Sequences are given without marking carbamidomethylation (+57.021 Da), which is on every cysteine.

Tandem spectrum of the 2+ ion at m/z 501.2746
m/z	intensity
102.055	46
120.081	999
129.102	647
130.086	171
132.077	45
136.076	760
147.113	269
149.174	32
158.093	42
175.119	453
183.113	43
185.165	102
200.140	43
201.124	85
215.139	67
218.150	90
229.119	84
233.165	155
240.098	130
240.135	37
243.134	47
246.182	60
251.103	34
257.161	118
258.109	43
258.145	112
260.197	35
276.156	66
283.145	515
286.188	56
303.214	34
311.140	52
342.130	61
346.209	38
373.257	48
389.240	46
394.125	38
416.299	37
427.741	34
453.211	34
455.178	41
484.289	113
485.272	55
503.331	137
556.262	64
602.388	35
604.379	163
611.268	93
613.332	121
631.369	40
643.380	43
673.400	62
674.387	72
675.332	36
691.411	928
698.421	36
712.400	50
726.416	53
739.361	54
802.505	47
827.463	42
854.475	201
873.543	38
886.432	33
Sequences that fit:
- FYSTSLKR	99%
Molecular formula: C46H72N12O13
Monoisotopic mass: 1000.5342 Da
Precursor mass error: +0.5 ppm
Share of listed intensity explained: 57%
Cleavages seen: 7 of 7
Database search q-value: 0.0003
Protein: Phosphoglycerate mutase family protein (HMPREF0397_1362, D5RDS7)
Precursor neutral mass: 1000.535 Da
Order taken from the database: none
Labelled peaks: 120.081 -> imm. F, 691.411 -> y6, 136.076 -> imm. Y, 283.145 -> a2, 175.119 -> y1, 854.475 -> y7, 604.379 -> y5, 503.331 -> y4, 201.124 -> internal SL, 674.387 -> y6-NH3, 673.400 -> y6-H2O, 286.188 -> y2-NH3, 311.140 -> b2, 183.113 -> internal SL-H2O, 158.093 -> y1-NH3, 346.209 -> y6++, 416.299 -> y3, 303.214 -> y2, 427.741 -> y7++, 251.103 -> internal YS

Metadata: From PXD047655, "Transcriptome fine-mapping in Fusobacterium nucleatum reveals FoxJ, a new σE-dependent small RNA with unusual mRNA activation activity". Organism of origin: Fusobacterium nucleatum subsp. nucleatum ATCC 23726. Experimental condition: strain: ATCC 23726; material: cells; genome: NZ_CP028109.1. Proteins were proteolysed with trypsin. Mass spectrometer: Orbitrap Fusion. Fragmentation method: HCD.